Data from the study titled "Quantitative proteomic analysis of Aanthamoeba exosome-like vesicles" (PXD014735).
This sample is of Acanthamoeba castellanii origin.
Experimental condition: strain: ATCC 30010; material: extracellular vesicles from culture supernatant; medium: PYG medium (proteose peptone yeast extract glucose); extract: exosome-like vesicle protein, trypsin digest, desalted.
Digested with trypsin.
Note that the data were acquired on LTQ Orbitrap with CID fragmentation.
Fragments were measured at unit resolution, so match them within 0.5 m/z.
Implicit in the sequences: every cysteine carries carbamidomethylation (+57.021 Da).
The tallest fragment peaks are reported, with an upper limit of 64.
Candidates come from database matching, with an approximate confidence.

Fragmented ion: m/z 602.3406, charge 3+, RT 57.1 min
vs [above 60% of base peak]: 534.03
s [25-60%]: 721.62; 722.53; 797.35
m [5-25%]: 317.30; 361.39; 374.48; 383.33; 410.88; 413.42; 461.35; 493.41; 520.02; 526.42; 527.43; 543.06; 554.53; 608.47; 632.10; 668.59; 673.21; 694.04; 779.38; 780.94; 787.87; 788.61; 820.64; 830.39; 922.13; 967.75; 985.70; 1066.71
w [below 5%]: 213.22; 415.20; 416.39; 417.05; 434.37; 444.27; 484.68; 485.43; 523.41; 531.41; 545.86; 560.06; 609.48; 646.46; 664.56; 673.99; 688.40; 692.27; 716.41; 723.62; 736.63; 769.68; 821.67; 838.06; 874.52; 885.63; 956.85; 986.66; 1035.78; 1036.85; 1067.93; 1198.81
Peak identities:
y3 +AVK 317.30
y4 +G 374.48
y6 +FS 608.47
y7 +L 721.62
y7++ 361.39
y8 +V 820.64
y8++ 410.88
y10 +DT 1036.85
y16++ 797.35
b4 413.42
b5 +I 526.42
b7 +AA 668.59
b8 +T 769.68
b10 +DT 985.70
b10++ 493.41
b11++ +V 543.06
b13++ +LF 673.21
b17++ 830.39
b11-H2O 1066.71
b11-H2O++ 534.03
y5 or y9++ 461.35
b5 13C 527.43
y6 13C 609.48
y7 13C 722.53
y8 13C 821.67
b10 13C 986.66
Best match: LVEAIAATDTVLFSGAVK
Est. probability: 0.99
Theoretical neutral mass: 1803.9982 Da
Explained intensity: 71%
Protein: Leucine-binding protein domain-containing protein (ACA1_279470, L8H749)
Protein positions: 550-567
Protein's organism: Acanthamoeba castellanii
Order not shown by the fragments: L1-V2, E3-A4, D9-T10, A16-V17